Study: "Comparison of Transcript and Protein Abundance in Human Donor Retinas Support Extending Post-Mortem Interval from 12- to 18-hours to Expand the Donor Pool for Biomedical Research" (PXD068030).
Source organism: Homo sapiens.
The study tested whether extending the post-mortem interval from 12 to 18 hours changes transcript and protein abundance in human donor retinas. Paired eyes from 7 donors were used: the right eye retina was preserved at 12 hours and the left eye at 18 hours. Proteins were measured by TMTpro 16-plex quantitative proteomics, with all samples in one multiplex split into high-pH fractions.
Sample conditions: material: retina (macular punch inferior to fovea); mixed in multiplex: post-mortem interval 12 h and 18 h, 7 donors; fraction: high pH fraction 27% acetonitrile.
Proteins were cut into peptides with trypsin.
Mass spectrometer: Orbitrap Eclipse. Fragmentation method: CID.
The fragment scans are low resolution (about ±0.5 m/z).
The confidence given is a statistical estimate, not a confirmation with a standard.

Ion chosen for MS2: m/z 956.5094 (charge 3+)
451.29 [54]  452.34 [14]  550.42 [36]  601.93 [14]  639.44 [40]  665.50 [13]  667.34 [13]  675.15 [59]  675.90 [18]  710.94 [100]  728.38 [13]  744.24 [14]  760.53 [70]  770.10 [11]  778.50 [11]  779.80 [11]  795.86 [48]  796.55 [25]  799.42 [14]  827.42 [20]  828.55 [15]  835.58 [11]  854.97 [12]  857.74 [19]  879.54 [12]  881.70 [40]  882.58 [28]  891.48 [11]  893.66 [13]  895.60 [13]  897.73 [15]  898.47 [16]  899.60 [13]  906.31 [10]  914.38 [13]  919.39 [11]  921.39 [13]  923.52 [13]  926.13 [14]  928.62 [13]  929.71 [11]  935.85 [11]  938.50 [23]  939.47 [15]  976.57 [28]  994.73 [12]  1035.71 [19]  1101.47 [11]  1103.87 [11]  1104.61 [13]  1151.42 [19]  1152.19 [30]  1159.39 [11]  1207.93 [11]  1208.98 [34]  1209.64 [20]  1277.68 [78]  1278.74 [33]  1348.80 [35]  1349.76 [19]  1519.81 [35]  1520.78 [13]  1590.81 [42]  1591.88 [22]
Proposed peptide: [TMTpro]-WLEENPEFAVAPDWTDIVK[TMTpro]
Est. probability: 99%
PTMs: a TMTpro tag on the N-terminus and a TMTpro tag on K19
Elemental formula: C122[13C]14H201N25[15N]4O38
Theoretical neutral mass: 2866.5038 Da
Error: +0.9 ppm
Bond coverage: 9 of 18
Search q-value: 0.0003
Source protein: Chromodomain-helicase-DNA-binding protein 7 (CHD7, Q9P2D1)
Species: Homo sapiens
Precursor neutral mass: 2866.506 Da
Order not shown by the fragments: W1-N5, E7-A9, P12-W14, D16-I17
Annotated peaks:
451.29 [54](y1+)  452.34 [14](y1+ M+1)  550.42 [36](y2+)  601.93 [14](unassigned)  639.44 [40](y8++)  665.50 [13](unassigned)  667.34 [13](unassigned)  675.15 [59](y9++)  675.90 [18](unassigned)  710.94 [100](b9++)  728.38 [13](unassigned)  744.24 [14](unassigned)  760.53 [70](unassigned)  770.10 [11](unassigned)  778.50 [11](y4+)  779.80 [11](unassigned)  795.86 [48](b11++)  796.55 [25](unassigned)  799.42 [14](unassigned)  827.42 [20](unassigned)  828.55 [15](unassigned)  835.58 [11](b12-H2O++)  854.97 [12](unassigned)  857.74 [19](unassigned)  879.54 [12](y5+)  881.70 [40](unassigned)  882.58 [28](unassigned)  891.48 [11](unassigned)  893.66 [13](unassigned)  895.60 [13](unassigned)  897.73 [15](unassigned)  898.47 [16](y13++)  899.60 [13](unassigned)  906.31 [10](unassigned)  914.38 [13](unassigned)  919.39 [11](unassigned)  921.39 [13](unassigned)  923.52 [13](unassigned)  926.13 [14](unassigned)  928.62 [13](unassigned)  929.71 [11](unassigned)  935.85 [11](unassigned)  938.50 [23](unassigned)  939.47 [15](unassigned)  976.57 [28](b5+)  994.73 [12](y15-H2O++ or b14++)  1035.71 [19](unassigned)  1101.47 [11](unassigned)  1103.87 [11](unassigned)  1104.61 [13](unassigned)  1151.42 [19](unassigned)  1152.19 [30](unassigned)  1159.39 [11](unassigned)  1207.93 [11](unassigned)  1208.98 [34](b18++)  1209.64 [20](unassigned)  1277.68 [78](y8+)  1278.74 [33](y8+ M+1)  1348.80 [35](y9+)  1349.76 [19](unassigned)  1519.81 [35](b10+)  1520.78 [13](b10+ M+1)  1590.81 [42](b11+)  1591.88 [22](b11+ M+1)